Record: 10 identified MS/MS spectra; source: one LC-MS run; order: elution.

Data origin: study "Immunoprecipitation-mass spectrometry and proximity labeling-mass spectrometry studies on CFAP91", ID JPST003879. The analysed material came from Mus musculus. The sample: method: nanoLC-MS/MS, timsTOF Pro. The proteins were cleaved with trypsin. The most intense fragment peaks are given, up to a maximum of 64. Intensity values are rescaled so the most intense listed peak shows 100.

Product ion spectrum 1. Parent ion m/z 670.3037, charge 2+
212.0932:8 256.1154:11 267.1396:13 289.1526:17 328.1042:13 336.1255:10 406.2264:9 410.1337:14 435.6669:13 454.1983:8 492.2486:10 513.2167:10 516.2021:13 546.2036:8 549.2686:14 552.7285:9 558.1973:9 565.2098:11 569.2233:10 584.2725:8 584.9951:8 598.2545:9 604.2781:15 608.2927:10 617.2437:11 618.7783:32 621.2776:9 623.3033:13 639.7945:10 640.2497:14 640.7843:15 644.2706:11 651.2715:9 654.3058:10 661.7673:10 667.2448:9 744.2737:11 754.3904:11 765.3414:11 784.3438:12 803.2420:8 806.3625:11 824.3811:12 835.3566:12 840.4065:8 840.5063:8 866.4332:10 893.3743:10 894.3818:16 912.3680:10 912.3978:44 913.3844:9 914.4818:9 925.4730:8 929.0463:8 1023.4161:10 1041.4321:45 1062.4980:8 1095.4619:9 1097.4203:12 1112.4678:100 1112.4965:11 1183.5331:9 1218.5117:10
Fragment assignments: y6 (654.3058); y8 (912.3978); y9 (1041.4321); y10 (1112.4678); y5-18 (549.2686); y7-18 (765.3414); y8-18 (894.3818); y9-18 (1023.4161); y10-17 (1095.4619); y11-18^2 (604.2781)
Peptide call: NLAEEESTFGDK
Probability: 90%
Alternative assignments: none found
Modified residues: none
Error: -0.8 ppm
Protein match: Dynein axonemal intermediate chain 3 (Dnai3, B2RY71)

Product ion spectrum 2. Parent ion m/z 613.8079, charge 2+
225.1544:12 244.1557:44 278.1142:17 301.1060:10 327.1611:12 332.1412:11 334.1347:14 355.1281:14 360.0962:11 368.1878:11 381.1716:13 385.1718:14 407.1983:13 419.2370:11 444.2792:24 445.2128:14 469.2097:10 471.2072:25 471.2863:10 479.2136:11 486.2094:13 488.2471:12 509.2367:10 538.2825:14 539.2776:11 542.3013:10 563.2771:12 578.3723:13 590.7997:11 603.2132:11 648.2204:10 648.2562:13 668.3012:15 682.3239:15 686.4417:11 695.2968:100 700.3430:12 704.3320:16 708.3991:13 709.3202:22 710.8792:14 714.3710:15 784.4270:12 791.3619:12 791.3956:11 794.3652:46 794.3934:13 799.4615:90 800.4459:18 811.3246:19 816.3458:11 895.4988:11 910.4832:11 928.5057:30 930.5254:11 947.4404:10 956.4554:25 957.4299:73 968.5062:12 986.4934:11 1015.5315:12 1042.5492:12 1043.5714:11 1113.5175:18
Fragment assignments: y6 (695.2968); y7 (794.3652); y8 (957.4299); y8^2 (479.2136); y10 (1113.5175)
Peptide call: IGVYVSNMTDK
Probability: 90%
Alternative assignments: none found
Modified residues: none
Error: -0.0 ppm
Protein match: IQ motif and ubiquitin-like domain-containing protein (Iqub, Q8CDK3)

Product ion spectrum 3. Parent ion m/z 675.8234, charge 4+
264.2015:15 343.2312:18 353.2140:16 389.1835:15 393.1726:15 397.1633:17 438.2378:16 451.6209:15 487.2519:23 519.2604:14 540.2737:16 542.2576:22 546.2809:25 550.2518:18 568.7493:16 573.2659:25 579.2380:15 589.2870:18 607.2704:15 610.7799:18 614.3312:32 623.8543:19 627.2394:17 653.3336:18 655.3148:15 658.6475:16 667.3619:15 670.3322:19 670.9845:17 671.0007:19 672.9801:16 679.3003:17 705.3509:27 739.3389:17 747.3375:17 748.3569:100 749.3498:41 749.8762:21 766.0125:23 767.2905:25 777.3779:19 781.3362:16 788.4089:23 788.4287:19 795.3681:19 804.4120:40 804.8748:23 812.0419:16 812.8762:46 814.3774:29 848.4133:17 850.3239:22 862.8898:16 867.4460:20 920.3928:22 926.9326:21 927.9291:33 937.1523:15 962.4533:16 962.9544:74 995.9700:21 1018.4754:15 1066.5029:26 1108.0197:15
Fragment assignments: y7 (705.3509); y8 (804.4120); y14^2 (748.3569); y15^2 (812.8762); y15^3 (542.2576); y17^2 (926.9326); y18^2 (962.4533); y20^2 (1108.0197); b7 (777.3779); b8 (848.4133); b4-18 (353.2140)
Peptide call: VAVTDYQAEVEGSC(cam)LHHVQGSATNK
Probability: 90%
Alternative assignments: none found
Modified residues: carbamidomethylation on C14
Error: +1.3 ppm
Protein match: RNA-binding protein 44 (Rbm44, Q3V089)

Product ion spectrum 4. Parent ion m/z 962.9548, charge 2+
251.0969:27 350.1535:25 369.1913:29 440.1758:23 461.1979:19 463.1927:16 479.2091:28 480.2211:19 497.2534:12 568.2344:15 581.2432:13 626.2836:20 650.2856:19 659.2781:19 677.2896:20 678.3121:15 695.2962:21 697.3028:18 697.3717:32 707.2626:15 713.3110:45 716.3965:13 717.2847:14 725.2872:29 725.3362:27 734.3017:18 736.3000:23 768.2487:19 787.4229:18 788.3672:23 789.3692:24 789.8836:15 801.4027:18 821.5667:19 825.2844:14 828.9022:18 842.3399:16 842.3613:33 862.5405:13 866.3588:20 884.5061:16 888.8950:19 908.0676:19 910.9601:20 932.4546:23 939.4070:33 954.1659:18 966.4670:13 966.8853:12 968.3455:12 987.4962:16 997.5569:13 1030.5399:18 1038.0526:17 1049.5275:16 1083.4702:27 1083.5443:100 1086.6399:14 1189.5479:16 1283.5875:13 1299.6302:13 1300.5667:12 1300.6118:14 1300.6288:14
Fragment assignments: y4 (497.2534); y6 (697.3717); y10 (1083.5443); y12 (1299.6302); y14^2 (788.3672); b4 (479.2091); b5 (626.2836); b6 (713.3110); b7 (842.3613); b8 (939.4070); y15-18^2 (828.9022); b4-18 (461.1979); b6-18 (695.2962); y12 13C (1300.6288)
Peptide call: SYVEFSEPTTSSLQHGR
Probability: 99%
Alternative assignments: none found
Modified residues: none
Error: -0.6 ppm
Protein match: Beta/gamma crystallin domain-containing protein 3 (Crybg3, Q80W49)

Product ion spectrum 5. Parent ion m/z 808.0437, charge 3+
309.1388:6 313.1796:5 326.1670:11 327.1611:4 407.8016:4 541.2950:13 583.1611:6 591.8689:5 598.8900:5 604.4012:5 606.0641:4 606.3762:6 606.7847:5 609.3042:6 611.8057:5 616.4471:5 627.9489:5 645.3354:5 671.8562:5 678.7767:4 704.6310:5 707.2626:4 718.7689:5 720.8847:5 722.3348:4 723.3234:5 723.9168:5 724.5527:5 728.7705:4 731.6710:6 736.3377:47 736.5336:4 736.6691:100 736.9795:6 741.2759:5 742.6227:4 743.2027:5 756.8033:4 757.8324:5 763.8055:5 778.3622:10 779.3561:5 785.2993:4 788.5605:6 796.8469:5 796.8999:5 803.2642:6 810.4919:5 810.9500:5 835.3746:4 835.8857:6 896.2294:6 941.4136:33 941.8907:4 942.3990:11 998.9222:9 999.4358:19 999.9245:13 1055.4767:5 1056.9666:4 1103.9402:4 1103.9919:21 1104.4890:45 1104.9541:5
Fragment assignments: y4 (609.3042); y9^2 (606.7847); y13^2 (835.3746); y15^2 (941.4136); y16^2 (998.9222); y17^2 (1055.4767); y18^2 (1103.9919); b3 (313.1796); b5 (541.2950); b14^2 (778.3622); b7-17 (736.3377); internal PLD (326.1670); y18^2 13C (1104.4890)
Peptide call: SKPLDPDDNEVPFTEEDYRR
Probability: 90%
Alternative assignments: none found
Modified residues: none
Error: +0.3 ppm
Protein match: Adenylate kinase 7 (Ak7, Q9D2H2)

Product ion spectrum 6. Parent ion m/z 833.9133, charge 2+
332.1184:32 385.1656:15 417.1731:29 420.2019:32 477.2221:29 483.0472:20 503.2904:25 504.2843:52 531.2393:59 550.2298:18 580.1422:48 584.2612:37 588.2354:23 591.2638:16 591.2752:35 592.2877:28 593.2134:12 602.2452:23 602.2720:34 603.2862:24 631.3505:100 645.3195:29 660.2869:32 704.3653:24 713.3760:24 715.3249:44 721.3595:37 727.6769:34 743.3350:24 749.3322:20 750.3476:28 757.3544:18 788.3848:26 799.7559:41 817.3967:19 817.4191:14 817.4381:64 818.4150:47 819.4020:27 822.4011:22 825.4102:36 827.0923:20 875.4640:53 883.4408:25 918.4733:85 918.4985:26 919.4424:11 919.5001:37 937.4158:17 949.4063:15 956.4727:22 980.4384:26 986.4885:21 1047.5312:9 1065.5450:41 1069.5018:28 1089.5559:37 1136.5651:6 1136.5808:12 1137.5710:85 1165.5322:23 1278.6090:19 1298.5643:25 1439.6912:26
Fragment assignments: y4 (503.2904); y5 (631.3505); y6 (817.4381); y7 (918.4733); y8 (1065.5450); y9 (1136.5808); b5 (531.2393); b6 (602.2720); b7 (749.3322); y8-18 (1047.5312); b4-18 (385.1656); b6-18 (584.2612); parent-17^2 (825.4102)
Peptide call: VESSQAFTWQSQLR
Probability: 90%
Alternative assignments: none found
Modified residues: none
Error: +0.6 ppm
Protein match: Dynein axonemal heavy chain 17 (Dnah17, Q69Z23)

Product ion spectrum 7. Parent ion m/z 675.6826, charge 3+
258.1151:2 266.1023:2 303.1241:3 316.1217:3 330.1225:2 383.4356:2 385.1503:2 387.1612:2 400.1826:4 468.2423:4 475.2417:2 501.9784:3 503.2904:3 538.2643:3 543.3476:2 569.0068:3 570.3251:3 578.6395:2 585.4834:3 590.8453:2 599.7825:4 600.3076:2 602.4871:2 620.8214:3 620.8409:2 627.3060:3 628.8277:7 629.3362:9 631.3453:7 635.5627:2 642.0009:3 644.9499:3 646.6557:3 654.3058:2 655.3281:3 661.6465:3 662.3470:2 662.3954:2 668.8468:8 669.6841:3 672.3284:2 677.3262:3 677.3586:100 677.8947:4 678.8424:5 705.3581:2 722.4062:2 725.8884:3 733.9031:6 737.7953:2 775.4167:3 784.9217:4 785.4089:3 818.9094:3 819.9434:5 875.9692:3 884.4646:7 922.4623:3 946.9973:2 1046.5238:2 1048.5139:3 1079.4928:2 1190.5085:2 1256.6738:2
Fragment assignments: y4 (503.2904); y5 (631.3453); y9 (1046.5238); y11 (1256.6738); y11^2 (628.8277); y12^2 (677.3586); y13^2 (733.9031); y15^2 (819.9434); y16^2 (884.4646); b3 (387.1612); b6 (672.3284); y12-17^2 (668.8468); y14-18^2 (775.4167); y16-17^2 (875.9692); parent-18^3 (669.6841)
Peptide call: AWEATLPPLNDSVQAEKR
Probability: 90%
Alternative assignments: none found
Modified residues: none
Error: -3.3 ppm
Protein match: Cilia- and flagella-associated protein 91 (Cfap91, Q8BRC6)

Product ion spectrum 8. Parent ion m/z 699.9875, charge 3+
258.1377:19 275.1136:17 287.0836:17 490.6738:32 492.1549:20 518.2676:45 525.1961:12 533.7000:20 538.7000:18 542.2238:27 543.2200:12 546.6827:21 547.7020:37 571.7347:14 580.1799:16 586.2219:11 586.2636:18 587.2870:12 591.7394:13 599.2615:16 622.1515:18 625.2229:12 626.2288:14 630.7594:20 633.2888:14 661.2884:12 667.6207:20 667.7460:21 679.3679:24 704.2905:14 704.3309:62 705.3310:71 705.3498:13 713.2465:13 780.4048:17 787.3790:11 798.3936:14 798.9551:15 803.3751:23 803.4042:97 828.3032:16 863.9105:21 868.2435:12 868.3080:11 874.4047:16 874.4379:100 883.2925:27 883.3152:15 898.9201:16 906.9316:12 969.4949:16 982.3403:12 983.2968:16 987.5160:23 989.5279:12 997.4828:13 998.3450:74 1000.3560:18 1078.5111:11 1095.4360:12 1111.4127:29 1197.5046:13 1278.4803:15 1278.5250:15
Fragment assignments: y4 (518.2676); y5 (633.2888); y6 (704.3309); y7 (803.4042); y8 (874.4379); y9 (987.5160); y14^2 (798.3936); b8 (883.3152); b9 (998.3450); b10 (1111.4127); y9-18 (969.4949); b9-18^2 (490.6738); b10-17^2 (547.7020); b12-17 (1278.5250)
Peptide call: DGNSEEHNDILAVADWGQK
Probability: 99%
Alternative assignments: none found
Modified residues: none
Error: +0.4 ppm
Protein match: Intraflagellar transport protein 122 homolog (Ift122, E9Q9G8)

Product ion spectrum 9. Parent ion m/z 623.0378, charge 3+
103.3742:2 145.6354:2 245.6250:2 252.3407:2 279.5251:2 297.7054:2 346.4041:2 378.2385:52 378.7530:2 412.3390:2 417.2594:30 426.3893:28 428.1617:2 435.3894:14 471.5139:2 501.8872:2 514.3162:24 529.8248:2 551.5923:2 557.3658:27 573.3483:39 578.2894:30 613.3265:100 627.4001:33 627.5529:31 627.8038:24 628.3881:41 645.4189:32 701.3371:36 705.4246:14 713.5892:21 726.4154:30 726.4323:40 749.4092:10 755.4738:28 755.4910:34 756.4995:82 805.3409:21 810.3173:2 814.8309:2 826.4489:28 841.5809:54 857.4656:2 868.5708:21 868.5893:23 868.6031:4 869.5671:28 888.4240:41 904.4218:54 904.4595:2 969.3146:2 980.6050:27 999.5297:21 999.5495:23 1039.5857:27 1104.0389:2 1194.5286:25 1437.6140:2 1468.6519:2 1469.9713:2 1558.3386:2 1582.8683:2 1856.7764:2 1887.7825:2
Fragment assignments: y6 (613.3265); y7 (726.4154); y9 (999.5297); b3 (417.2594); b4 (514.3162); b5 (627.4001); b6 (755.4910); b7 (868.5708)
Peptide call: FRLPLKLIC(cam)LPGQPSK
Probability: 90%
Alternative assignments: none found
Modified residues: carbamidomethylation on C9
Error: +0.1 ppm
Protein match: Protein PTHB1 (Bbs9, Q811G0)

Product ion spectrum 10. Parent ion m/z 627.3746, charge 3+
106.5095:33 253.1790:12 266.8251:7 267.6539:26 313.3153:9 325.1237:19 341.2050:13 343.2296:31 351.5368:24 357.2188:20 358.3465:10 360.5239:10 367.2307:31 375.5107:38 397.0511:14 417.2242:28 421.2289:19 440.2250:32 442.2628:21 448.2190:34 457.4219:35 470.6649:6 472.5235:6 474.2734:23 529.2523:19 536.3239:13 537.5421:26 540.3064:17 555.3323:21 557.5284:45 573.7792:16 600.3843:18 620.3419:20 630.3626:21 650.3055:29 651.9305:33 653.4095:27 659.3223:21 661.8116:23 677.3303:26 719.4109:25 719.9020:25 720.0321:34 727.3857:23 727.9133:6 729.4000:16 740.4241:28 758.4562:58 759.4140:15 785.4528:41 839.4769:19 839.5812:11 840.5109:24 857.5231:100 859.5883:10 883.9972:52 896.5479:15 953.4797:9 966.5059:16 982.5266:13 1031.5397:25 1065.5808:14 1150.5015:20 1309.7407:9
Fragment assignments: y3 (343.2296); y6 (758.4562); y7 (857.5231); y13^2 (727.9133); y17^2 (883.9972); b7 (653.4095); b9 (839.4769); y7-17 (840.5109); y12-17 (1309.7407); y13-17^2 (719.4109); b6-18 (536.3239)
Peptide call: LGAALQVGEALVWTKPVK
Probability: 90%
Alternative assignments: none found
Modified residues: none
Error: +4.7 ppm
Protein match: BBSome complex member BBS4 (Bbs4, Q8C1Z7)